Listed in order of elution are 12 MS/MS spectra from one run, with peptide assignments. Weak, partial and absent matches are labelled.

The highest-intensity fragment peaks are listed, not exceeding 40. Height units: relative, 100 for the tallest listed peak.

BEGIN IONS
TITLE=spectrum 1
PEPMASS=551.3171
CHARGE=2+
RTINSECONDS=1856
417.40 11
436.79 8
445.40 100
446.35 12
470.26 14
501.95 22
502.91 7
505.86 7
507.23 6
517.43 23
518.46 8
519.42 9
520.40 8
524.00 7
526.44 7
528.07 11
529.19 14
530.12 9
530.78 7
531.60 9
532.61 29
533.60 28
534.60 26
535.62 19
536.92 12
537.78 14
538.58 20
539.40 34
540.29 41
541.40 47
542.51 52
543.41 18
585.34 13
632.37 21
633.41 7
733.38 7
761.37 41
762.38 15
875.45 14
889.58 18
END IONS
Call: VLKEDGTLAR (secure, 99%)
Fragment assignments: 517.43 y5; 632.37 y6; 761.37 y7; 889.58 y8; 445.40 y8(2+); 501.95 y9(2+); 470.26 b4; 585.34 b5; 542.51 parent-18(2+); 518.46 y5 iso1; 633.41 y6 iso1; 762.38 y7 iso1

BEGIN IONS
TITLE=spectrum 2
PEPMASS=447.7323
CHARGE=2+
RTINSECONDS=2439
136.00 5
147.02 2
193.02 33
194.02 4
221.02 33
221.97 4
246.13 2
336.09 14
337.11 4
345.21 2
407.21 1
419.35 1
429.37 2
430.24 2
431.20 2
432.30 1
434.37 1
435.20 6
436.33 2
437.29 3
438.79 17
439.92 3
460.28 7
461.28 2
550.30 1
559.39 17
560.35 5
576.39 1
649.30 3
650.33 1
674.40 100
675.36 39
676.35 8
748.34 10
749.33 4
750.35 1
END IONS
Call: GYDVDVVK (secure, 99%)
Fragment assignments: 147.02 y1; 246.13 y2; 345.21 y3; 460.28 y4; 559.39 y5; 674.40 y6; 221.02 b2; 336.09 b3; 435.20 b4; 649.30 b6; 748.34 b7; 193.02 a2; 438.79 parent-18(2+); 136.00 immonium Y; 461.28 y4 iso1; 560.35 y5 iso1; 650.33 b6 iso1; 675.36 y6 iso1; 749.33 b7 iso1

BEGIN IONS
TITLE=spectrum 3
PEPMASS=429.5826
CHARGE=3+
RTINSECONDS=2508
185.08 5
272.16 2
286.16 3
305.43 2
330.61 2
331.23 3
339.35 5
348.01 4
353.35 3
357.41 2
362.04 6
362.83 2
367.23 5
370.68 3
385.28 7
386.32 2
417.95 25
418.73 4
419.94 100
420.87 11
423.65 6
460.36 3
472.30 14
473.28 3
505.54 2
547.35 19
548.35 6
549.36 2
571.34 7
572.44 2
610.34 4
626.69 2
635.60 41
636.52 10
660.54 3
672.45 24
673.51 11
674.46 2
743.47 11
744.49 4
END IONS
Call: QKIQELSEALK (probable, 90%)
Fragment assignments: 331.23 y3; 460.36 y4; 547.35 y5; 660.54 y6; 330.61 y6(2+); 370.68 b6(2+); 548.35 y5 iso1

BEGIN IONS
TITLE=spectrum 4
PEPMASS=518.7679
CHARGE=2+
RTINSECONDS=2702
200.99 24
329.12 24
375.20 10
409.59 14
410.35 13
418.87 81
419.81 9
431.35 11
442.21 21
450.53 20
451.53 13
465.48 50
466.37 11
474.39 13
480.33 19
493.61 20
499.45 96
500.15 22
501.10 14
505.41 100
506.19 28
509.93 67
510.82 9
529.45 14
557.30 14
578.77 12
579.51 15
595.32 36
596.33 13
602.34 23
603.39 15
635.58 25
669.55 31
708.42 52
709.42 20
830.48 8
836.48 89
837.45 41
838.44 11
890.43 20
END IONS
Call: AEQLDGYLK (secure, 99%)
Fragment assignments: 480.33 y4; 595.32 y5; 708.42 y6; 836.48 y7; 418.87 y7(2+); 200.99 b2; 329.12 b3; 442.21 b4; 557.30 b5; 890.43 b8; 509.93 parent-18(2+); 596.33 y5 iso1; 709.42 y6 iso1; 837.45 y7 iso1

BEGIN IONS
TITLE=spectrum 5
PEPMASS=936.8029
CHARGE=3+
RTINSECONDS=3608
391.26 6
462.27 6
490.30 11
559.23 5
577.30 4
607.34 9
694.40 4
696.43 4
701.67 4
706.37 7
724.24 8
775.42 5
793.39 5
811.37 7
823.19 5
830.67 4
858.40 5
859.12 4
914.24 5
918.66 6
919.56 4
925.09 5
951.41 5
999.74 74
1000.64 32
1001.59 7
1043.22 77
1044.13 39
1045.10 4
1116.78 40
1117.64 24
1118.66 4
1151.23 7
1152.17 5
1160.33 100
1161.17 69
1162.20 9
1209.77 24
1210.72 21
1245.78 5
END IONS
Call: VGYAVSFSPGQAGADGTYGHVAIVEEVK (probable, 90%)
Fragment assignments: 823.19 y16(2+); 858.40 y17(2+); 999.74 y20(2+); 1043.22 y21(2+); 1116.78 y22(2+); 1160.33 y23(2+); 1209.77 y24(2+); 391.26 b4; 490.30 b5; 577.30 b6; 811.37 b8; 559.23 b6-18; 706.37 b7-18; 793.39 b8-18; 462.27 a5

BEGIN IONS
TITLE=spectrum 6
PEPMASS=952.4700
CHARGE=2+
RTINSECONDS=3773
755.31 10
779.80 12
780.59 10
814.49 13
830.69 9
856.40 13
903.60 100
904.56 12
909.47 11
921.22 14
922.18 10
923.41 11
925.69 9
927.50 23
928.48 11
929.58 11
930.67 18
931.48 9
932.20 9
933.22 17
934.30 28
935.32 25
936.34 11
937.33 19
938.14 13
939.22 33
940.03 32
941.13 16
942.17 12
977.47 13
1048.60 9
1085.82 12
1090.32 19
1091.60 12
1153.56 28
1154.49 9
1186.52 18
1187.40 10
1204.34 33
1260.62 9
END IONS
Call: DATAALTGLYATDTAYASK (probable, 90%)
Fragment assignments: 755.31 y7; 856.40 y8; 927.50 y9; 1090.32 y10; 1260.62 y12; 814.49 b9; 977.47 b10; 1048.60 b11; 909.47 y9-18; 928.48 y9 iso1

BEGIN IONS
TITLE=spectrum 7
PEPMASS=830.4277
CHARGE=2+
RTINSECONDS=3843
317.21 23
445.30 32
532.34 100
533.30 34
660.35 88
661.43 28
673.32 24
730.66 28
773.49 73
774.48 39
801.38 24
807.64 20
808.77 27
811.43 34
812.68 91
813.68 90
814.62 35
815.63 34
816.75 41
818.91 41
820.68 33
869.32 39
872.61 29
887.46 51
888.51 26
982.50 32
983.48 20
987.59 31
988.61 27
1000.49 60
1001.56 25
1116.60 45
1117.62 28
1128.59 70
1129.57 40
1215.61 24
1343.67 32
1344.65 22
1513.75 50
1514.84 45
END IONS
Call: SIEDVEDVLQSQGIK (secure, 99%)
Fragment assignments: 317.21 y3; 445.30 y4; 532.34 y5; 660.35 y6; 773.49 y7; 872.61 y8; 987.59 y9; 1116.60 y10; 730.66 y13(2+); 673.32 b6; 887.46 b8; 1000.49 b9; 1128.59 b10; 1343.67 b12; 1513.75 b14; 982.50 b9-18; 1215.61 b11 or y11; 533.30 y5 iso1; 661.43 y6 iso1; 774.48 y7 iso1; 888.51 b8 iso1; 983.48 b9-18 iso1; 1001.56 b9 iso1; 1117.62 y10 iso1; 1129.57 b10 iso1; 1344.65 b12 iso1; 1514.84 b14 iso1

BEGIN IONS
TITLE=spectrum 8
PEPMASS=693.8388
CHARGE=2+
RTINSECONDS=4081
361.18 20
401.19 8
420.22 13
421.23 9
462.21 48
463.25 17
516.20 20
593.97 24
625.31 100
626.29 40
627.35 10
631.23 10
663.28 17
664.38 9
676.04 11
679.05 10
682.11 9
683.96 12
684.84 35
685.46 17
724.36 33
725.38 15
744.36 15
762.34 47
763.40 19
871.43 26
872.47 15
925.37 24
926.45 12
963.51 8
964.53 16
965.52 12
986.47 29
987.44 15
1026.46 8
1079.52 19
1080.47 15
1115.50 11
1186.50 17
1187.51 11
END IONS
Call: LSAEDFVYTWR (secure, 99%)
Fragment assignments: 361.18 y2; 462.21 y3; 625.31 y4; 724.36 y5; 871.43 y6; 986.47 y7; 1115.50 y8; 1186.50 y9; 593.97 y9(2+); 401.19 b4; 516.20 b5; 663.28 b6; 762.34 b7; 925.37 b8; 1026.46 b9; 744.36 b7-18; 684.84 parent-18(2+); 463.25 y3 iso1; 626.29 y4 iso1; 664.38 b6 iso1; 725.38 y5 iso1; 763.40 b7 iso1; 872.47 y6 iso1; 926.45 b8 iso1; 987.44 y7 iso1; 1187.51 y9 iso1

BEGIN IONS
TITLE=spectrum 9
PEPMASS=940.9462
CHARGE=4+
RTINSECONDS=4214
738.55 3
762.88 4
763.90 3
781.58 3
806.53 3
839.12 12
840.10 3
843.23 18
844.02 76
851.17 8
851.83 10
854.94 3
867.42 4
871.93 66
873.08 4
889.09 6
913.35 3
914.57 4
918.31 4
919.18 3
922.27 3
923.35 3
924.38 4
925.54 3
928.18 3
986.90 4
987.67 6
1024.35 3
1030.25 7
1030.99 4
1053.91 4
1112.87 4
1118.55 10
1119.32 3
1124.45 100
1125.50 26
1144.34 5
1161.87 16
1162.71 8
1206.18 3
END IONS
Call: FMLPNAEYMIHQPMGGTGGGTQQSDM[+15.9949]AIAAEHLLK (outside chance, 30%) / FMLPNAEYMIHQPM[+15.9949]GGTGGGTQQSDMAIAAEHLLK (outside chance, 25%) / FMLPNAEYM[+15.9949]IHQPMGGTGGGTQQSDMAIAAEHLLK (outside chance, 20%) / FM[+15.9949]LPNAEYMIHQPMGGTGGGTQQSDMAIAAEHLLK (outside chance, 15%)
These differ only in where the modification sits.
Fragment assignments for the first candidate: 781.58 y7; 851.17 y25(3+); 1161.87 y33(3+)

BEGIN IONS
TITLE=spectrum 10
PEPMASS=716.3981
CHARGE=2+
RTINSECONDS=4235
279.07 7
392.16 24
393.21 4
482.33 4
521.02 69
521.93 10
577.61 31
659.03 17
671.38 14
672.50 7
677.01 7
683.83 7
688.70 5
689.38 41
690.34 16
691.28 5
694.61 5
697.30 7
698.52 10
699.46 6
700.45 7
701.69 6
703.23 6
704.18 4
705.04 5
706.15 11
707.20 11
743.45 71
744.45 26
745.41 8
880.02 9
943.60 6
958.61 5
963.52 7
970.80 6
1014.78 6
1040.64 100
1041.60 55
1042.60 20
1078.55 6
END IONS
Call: YDIPTVPGLMVVK (probable, 90%)
Fragment assignments: 743.45 y7; 943.60 y9; 1040.64 y10; 521.02 y10(2+); 577.61 y11(2+); 279.07 b2; 392.16 b3; 689.38 b6; 671.38 b6-18; 707.20 parent-18(2+); 393.21 b3 iso1; 672.50 b6-18 iso1; 690.34 b6 iso1; 744.45 y7 iso1; 1041.60 y10 iso1

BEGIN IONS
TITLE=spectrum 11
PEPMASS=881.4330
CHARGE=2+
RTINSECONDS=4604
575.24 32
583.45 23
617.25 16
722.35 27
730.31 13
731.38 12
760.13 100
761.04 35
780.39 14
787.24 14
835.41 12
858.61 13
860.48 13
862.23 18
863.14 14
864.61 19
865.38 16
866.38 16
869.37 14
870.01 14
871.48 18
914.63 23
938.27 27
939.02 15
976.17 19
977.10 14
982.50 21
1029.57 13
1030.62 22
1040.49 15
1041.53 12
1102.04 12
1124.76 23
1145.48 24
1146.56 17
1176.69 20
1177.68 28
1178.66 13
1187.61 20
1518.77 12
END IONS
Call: DQPYIYFIFGQDQK (probable, 90%)
Fragment assignments: 575.24 y5; 722.35 y6; 835.41 y7; 982.50 y8; 1145.48 y9; 1518.77 y12; 760.13 y12(2+); 617.25 b5; 780.39 b6; 1040.49 b8; 1187.61 b9; 1041.53 b8 iso1; 1146.56 y9 iso1

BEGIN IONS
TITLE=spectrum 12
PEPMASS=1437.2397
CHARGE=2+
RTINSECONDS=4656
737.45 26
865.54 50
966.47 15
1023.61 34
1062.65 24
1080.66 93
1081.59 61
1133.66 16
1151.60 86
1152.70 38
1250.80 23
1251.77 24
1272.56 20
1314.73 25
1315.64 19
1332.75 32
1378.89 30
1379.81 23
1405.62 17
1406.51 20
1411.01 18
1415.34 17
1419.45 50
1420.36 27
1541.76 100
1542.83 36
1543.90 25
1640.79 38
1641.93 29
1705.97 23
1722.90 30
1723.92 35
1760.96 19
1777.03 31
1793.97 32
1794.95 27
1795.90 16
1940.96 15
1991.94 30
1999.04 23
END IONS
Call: TIAAAQYASGADIVYQVAGGTGAGVFSEAK (probable, 90%)
Fragment assignments: 737.45 y7; 865.54 y9; 966.47 y10; 1023.61 y11; 1080.66 y12; 1151.60 y13; 1250.80 y14; 1378.89 y15; 1541.76 y16; 1640.79 y17; 1332.75 b14; 1722.90 b17; 1793.97 b18; 1062.65 y12-18; 1133.66 y13-18; 1314.73 b14-18; 1705.97 b17-17; 1081.59 y12 iso1; 1152.70 y13 iso1; 1379.81 y15 iso1; 1542.83 y16 iso1; 1641.93 y17 iso1; 1723.92 b17 iso1; 1794.95 b18 iso1

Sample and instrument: Species in the dataset: Streptococcus agalactiae FSL S3-026 and Streptococcus dysgalactiae subsp. equisimilis SK1249. The proteins were cleaved with trypsin. Expect fragment mass errors of up to 0.5 m/z.